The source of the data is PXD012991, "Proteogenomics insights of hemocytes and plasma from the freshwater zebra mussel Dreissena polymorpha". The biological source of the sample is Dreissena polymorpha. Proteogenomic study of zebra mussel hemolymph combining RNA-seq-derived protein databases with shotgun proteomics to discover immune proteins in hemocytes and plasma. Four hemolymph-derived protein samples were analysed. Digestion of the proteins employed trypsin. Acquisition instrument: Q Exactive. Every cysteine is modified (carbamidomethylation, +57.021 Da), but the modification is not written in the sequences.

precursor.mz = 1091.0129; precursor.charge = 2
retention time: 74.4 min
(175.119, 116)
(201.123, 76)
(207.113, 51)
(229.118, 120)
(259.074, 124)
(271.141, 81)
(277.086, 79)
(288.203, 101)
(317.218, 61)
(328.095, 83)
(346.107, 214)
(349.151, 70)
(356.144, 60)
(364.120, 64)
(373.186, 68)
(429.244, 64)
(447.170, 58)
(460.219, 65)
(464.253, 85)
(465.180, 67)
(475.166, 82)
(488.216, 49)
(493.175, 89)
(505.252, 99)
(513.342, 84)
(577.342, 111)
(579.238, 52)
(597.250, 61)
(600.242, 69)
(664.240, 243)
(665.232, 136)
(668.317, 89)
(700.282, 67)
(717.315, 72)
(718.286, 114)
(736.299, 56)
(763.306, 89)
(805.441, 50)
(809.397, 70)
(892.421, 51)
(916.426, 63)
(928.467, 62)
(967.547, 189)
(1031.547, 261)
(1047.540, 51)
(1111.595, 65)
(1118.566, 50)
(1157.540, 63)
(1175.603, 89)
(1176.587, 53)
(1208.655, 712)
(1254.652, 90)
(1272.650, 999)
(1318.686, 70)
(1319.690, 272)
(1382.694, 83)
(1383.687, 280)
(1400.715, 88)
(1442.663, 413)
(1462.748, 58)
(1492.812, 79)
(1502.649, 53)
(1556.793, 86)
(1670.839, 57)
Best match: EM(ox)SFNGVQPGSPEEVLM(ox)GLK
Confidence: high, 99%
Calculated monoisotopic mass: 2180.0130 Da | Bonds covered: 13 of 19 | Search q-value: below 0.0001 | Measured neutral mass: 2180.011 Da | Stretches of unproven order: E1-M2, G6-V7, P12-E13, E14-V15, G18-K20
Fragment matches:
y3 317.218
y4 464.253
y5 577.342
y7 805.441
y9 1031.547
y10 1118.566
y11 1175.603
y12 1272.650
y13 1400.715
y15 1556.793
y16 1670.839
b2 277.086
b3 364.120
y5-CH4SO 513.342
y9-CH4SO 967.547
y11-CH4SO 1111.595
y12-CH4SO 1208.655
y12-H2O 1254.652
y13-H2O 1382.694
y13-NH3 1383.687
b2-H2O 259.074
b3-H2O 346.107
b4-H2O 493.175
b6-H2O 664.240
b6-NH3 665.232
b7-H2O 763.306
int EV-CO 201.123
int EV 229.118
int NGV 271.141
int SFN 349.151
int PEE 356.144
int PGSPEE 597.250